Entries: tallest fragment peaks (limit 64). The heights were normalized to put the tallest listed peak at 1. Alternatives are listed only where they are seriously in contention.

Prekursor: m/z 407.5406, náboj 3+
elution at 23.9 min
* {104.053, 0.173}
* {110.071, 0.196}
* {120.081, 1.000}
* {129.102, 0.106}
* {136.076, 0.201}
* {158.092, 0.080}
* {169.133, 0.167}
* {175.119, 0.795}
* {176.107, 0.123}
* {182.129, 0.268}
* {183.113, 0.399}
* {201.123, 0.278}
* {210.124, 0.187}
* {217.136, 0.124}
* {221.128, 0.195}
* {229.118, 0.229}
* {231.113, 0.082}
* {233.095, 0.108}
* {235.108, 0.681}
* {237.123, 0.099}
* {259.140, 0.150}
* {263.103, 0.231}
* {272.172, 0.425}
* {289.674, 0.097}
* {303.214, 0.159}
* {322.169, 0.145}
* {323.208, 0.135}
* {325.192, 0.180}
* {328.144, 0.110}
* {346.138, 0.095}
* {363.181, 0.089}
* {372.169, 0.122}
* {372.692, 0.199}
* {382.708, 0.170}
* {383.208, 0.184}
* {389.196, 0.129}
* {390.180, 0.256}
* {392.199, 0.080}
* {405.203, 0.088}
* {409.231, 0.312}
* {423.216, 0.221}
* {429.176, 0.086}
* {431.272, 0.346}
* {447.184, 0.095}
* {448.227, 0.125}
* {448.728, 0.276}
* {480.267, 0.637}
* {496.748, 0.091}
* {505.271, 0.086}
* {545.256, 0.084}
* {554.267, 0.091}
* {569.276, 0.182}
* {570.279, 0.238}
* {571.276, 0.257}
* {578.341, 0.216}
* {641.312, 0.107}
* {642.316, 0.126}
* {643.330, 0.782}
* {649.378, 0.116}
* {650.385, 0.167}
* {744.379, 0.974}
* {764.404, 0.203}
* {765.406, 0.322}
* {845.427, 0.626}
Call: IDFTTYAHPR, 0.99
Mods: none
Chemical formula: C56H81N15O16
Calculated mass: 1219.5986 Da
Intensity explained: 55%
Backbone bonds with an ion: 9 of 9
Organism: Akkermansia muciniphila
Labelled peaks: 110.071 [imm. H] | 120.081 [imm. F] | 136.076 [imm. Y] | 158.092 [y1-NH3] | 175.119 [y1] | 201.123 [a2] | 229.118 [b2] | 235.108 [int YA] | 263.103 [int DF] | 272.172 [y2] | 322.169 [y5 2+] | 372.169 [int YAH] | 372.692 [y6 2+] | 392.199 [y3-NH3] | 409.231 [y3] | 423.216 [y7 2+] | 480.267 [y4] | 496.748 [y8 2+] | 545.256 [y9-H2O 2+] | 554.267 [y9 2+] | 643.330 [y5] | 744.379 [y6] | 845.427 [y7]

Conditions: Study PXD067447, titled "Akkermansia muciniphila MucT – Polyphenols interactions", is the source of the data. The sample originates from Akkermansia muciniphila ATCC BAA-835. Sample conditions: strain: MucT (ATCC BAA-835); material: cells; medium: basal medium; treatment: vehicle control; time: 12 h. Digest: trypsin. Setup: Orbitrap Exploris 480, HCD.